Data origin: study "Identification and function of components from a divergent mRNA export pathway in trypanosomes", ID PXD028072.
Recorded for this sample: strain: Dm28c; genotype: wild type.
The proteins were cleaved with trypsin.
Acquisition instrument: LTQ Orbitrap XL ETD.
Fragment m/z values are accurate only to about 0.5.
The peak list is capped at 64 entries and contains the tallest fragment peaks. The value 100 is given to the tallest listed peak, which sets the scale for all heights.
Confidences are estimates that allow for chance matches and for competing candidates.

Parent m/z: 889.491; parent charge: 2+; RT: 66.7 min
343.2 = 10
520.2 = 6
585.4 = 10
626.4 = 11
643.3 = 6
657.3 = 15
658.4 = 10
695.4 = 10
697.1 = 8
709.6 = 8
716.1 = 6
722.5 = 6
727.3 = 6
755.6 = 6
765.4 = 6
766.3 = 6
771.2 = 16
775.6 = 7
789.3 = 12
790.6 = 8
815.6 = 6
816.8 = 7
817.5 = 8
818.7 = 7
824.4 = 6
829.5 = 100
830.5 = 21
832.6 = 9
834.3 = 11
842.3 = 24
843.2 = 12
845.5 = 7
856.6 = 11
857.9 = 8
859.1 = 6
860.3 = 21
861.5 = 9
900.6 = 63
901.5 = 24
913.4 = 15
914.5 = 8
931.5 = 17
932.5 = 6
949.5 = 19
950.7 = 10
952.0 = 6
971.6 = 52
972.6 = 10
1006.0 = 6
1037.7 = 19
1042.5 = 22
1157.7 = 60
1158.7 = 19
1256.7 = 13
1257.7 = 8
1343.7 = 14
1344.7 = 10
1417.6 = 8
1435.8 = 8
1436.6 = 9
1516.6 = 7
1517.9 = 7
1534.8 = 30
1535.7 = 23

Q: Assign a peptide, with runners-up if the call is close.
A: SFSISVDAAAPYIIVPK
P(correct): 0.99
Other possibilities: -

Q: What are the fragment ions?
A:
y3: 343.2
b8-H2O: 789.3
y7: 829.5
y7 isotope: 830.5
b9-H2O: 860.3
b9-H2O isotope: 861.5
y8: 900.6
y8 isotope: 901.5
b10-H2O: 931.5
b10-H2O isotope: 932.5
b10: 949.5
y9: 971.6
y9 isotope: 972.6
y10: 1042.5
y11: 1157.7
y11 isotope: 1158.7
y12: 1256.7
y12 isotope: 1257.7
y13: 1343.7
y13 isotope: 1344.7
b14-H2O: 1417.6
b14: 1435.8
b14 isotope: 1436.6
b15: 1534.8
b15 isotope: 1535.7

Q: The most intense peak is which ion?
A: m/z: 829.5 | Ion: y7 | Description: the last 7 residues (PYIIVPK), charge 1+

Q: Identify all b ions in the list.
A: b10, b14 and b15.

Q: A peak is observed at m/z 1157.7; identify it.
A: The signal at m/z 1157.7 is annotated y11: the last 11 residues (DAAAPYIIVPK), charge 1+.